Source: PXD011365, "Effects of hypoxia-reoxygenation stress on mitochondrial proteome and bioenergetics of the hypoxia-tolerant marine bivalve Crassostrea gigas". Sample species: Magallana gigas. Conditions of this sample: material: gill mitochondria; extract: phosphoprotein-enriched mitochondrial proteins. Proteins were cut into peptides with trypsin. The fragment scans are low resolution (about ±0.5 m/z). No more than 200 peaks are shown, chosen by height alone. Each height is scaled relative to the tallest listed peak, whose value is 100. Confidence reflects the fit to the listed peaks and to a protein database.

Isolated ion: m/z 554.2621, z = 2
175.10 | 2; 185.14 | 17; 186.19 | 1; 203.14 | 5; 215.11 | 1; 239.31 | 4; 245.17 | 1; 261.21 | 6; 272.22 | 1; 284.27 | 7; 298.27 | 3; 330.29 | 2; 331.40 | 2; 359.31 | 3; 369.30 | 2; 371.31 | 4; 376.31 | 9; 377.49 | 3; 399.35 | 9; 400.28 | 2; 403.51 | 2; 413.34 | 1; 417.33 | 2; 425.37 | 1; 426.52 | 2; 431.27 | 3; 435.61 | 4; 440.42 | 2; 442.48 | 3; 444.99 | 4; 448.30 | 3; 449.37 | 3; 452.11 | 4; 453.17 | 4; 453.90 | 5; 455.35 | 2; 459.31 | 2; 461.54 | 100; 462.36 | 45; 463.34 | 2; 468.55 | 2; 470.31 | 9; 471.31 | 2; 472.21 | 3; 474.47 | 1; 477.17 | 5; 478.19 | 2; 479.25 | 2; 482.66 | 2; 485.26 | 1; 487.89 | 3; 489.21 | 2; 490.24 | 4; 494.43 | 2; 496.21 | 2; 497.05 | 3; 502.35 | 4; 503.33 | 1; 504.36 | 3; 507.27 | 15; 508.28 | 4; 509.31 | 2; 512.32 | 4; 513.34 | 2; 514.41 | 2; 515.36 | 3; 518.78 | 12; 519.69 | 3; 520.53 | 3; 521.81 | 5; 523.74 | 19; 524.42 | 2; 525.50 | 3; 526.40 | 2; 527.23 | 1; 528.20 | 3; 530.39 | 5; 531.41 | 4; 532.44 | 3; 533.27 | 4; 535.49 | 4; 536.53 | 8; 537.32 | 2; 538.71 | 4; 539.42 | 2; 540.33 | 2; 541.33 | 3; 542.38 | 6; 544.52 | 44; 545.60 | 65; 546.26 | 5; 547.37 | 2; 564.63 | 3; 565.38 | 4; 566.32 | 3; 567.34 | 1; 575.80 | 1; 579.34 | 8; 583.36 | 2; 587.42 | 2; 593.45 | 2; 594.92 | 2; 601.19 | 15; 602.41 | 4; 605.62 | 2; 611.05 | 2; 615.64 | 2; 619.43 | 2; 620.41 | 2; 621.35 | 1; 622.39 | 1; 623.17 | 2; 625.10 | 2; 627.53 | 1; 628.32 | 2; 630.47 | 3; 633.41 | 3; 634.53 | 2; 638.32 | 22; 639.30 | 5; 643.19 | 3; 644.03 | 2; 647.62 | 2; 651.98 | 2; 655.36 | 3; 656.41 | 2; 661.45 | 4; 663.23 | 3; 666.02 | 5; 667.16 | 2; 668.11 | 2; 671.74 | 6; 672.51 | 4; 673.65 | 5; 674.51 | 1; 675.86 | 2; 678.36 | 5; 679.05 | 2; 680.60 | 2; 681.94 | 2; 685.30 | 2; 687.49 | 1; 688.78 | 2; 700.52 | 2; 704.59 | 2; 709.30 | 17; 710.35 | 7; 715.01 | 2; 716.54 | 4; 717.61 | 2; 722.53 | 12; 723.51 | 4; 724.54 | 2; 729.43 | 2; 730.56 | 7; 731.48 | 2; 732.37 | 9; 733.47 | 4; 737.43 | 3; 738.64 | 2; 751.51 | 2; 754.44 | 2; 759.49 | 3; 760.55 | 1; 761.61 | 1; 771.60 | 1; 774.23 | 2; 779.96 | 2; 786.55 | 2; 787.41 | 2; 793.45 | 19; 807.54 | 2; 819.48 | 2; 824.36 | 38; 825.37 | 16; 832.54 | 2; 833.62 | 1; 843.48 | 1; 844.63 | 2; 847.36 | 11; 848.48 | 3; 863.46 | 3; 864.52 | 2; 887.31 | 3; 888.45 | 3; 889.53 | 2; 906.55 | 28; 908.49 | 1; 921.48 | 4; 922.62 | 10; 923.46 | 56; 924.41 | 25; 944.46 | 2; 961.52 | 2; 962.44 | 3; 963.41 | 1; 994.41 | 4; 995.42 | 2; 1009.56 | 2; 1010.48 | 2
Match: LAVDAMMDNK (firm)
Molecular formula: C45H78N12O16S2
Precursor mass error: -0.3 ppm
Intensity explained: 34%
Backbone bonds with an ion: 8 of 9
Observed mass: 1106.510 Da
Order not fixed by the main ion series: L1-A2
Peak identities: {"261.21": "y2", "376.31": "y3", "507.27": "y4", "638.32": "y5", "709.30": "y6", "824.36": "y7", "923.46": "y8", "185.14": "b2", "284.27": "b3", "399.35": "b4", "470.31": "b5", "732.37": "b7", "847.36": "b8", "961.52": "b9", "490.24": "y4-NH3", "583.36": "b6-H2O", "944.46": "b9-NH3", "371.31": "a4", "545.60": "precursor-H2O(2+)", "377.49": "y3+i", "400.28": "b4+i", "471.31": "b5+i", "508.28": "y4+i", "639.30": "y5+i", "710.35": "y6+i", "733.47": "b7+i", "825.37": "y7+i", "848.48": "b8+i", "924.41": "y8+i"}